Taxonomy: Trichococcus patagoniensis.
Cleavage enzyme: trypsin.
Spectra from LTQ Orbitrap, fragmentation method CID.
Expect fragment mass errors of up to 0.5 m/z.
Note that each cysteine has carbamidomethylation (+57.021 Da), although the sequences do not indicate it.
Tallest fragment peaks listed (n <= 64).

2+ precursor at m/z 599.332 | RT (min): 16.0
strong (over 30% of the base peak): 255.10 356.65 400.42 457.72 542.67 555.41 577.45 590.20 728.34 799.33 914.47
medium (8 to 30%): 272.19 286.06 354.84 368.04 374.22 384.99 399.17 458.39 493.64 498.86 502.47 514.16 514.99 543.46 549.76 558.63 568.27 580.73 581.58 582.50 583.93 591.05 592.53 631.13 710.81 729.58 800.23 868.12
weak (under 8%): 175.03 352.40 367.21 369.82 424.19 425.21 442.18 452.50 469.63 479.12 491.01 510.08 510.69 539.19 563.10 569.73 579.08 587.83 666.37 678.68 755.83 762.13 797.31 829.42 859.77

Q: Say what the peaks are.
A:
mz,ion
175.03,y1 +R
374.22,y3 +QA
728.34,y6 +PEK
799.33,y7 +A
400.42,y7++
914.47,y8 +D
457.72,y8++
514.16,y9++ +L
542.67,y10++ +G
399.17,b4
442.18,a5
590.20,parent-H2O++
800.23,y7 isotope

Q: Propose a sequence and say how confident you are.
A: IGLDAPEKQAR
Confidence: secure, 99%

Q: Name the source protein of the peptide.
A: 2-dehydropantoate 2-reductase (C8U37_11451, A0A2T5IHJ3), residues 148 to 158.